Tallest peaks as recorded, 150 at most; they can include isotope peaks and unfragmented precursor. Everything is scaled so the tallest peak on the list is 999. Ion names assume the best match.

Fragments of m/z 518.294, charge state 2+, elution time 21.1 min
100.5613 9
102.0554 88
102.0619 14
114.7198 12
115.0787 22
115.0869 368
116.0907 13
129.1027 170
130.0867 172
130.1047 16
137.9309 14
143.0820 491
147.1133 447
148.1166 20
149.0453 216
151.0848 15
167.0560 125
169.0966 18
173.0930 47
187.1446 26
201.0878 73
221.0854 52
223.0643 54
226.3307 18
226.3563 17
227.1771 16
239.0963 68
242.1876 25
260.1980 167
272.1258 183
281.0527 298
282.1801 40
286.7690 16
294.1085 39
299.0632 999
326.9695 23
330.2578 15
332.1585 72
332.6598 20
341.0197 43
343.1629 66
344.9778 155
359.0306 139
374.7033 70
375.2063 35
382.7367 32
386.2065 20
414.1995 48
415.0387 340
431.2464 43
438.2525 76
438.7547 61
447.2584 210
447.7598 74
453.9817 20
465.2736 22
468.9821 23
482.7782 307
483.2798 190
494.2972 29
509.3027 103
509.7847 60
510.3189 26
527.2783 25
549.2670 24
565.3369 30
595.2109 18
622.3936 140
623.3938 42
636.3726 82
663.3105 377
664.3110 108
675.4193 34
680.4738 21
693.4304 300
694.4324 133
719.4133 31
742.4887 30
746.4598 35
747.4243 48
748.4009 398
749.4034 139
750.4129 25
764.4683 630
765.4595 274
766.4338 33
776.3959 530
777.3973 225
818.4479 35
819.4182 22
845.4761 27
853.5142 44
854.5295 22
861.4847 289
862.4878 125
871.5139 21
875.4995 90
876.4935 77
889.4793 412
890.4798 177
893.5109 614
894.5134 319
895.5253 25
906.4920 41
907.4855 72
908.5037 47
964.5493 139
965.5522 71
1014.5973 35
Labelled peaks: -
Top hit: no reliable match

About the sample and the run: The sample was obtained from Homo sapiens. Sample details: strain: HepG2; material: cell lysate; extract: biotinylated RNA probe streptavidin pull-down; fraction: gel band 06. The peptides result from digestion with trypsin. Note that the instrument was Orbitrap Fusion Lumos.